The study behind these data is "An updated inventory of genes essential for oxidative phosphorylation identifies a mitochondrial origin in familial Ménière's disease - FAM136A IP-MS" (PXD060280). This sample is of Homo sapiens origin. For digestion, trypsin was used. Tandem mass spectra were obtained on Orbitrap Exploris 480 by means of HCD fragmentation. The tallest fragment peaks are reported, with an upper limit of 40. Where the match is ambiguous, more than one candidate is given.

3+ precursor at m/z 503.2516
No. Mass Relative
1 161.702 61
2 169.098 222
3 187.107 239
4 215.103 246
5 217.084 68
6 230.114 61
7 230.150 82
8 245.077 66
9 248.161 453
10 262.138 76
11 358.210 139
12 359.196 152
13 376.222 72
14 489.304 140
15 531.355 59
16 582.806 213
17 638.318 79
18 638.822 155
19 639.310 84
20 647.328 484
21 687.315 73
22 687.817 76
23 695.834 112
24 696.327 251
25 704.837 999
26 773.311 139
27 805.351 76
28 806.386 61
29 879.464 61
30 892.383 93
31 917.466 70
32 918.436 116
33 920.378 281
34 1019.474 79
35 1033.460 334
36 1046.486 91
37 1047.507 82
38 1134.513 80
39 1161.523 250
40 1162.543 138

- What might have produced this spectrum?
  #1 VDEERENFLQTK [99%]

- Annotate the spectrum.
  187.107 is a2; 215.103 is b2; 217.084 is int. DE-CO; 230.114 is int. QT; 230.150 is y2-H2O; 245.077 is int. DE; 248.161 is y2; 358.210 is y3-H2O; 359.196 is y3-NH3; 376.222 is y3; 489.304 is y4; 582.806 is y9^2; 638.318 is y10-H2O^2; 638.822 is y10-NH3^2; 647.328 is y10^2; 695.834 is y11-H2O^2; 696.327 is y11-NH3^2; 704.837 is y11^2; 879.464 is y7

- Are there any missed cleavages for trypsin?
  1 altogether: after R5.